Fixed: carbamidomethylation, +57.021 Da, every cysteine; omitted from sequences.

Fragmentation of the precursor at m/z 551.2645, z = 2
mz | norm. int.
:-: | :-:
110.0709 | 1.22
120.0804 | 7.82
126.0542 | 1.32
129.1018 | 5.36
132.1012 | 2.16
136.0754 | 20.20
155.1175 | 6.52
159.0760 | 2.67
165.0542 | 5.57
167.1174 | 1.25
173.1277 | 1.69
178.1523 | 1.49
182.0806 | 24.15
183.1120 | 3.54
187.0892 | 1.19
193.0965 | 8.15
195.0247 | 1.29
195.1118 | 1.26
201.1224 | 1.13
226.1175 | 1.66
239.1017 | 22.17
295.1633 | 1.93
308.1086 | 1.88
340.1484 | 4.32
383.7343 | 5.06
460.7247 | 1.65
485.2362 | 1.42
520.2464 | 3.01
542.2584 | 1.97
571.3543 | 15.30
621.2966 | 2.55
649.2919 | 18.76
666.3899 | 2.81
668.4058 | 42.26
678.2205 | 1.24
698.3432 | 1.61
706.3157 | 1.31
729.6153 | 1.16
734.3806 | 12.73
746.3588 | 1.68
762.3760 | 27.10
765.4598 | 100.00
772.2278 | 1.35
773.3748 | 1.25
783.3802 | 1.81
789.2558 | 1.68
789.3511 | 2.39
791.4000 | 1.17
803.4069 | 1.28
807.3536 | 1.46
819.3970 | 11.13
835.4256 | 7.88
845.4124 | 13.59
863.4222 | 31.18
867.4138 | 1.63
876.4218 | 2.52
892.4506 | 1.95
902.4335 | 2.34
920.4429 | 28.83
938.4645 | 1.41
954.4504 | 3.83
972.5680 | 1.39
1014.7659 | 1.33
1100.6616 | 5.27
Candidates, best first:
- FSREELTGY: 99%
Modified residues: none
Chemical formula: C49H72N12O17
Precursor mass error: +0.6 ppm
Share of listed intensity explained: 48%
Bonds covered: 7 of 8
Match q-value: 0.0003
Protein match: RAS guanyl-releasing protein 4 (RASGRP4, Q8TDF6)
Location: 516-524
Order not fixed by the main ion series: R3-E4
Ion assignments:
120.0804	imm(F)
136.0754	imm(Y)
159.0760	internal TG
182.0806	y1
239.1017	y2
340.1484	y3
460.7247	b8²⁺
520.2464	b4
542.2584	p-H2O²⁺
621.2966	a5
649.2919	b5
734.3806	a6
762.3760	b6
835.4256	a7
845.4124	b7-H2O
863.4222	b7
867.4138	y7
892.4506	a8
902.4335	b8-H2O
920.4429	b8
954.4504	y8

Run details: Recorded for this sample: organism: Homo sapiens infected with Mycobacterium bovis BCG; strain: THP-1; material: macrophage-like cells (PMA-differentiated); treatment: infection with BCG-GFP; extract: HLA class I-bound peptides (W6/32 immunoprecipitation); fraction: pooled odd HPLC fractions. Take into account that no protease digestion was applied to these peptides. Acquired on Orbitrap Fusion Lumos.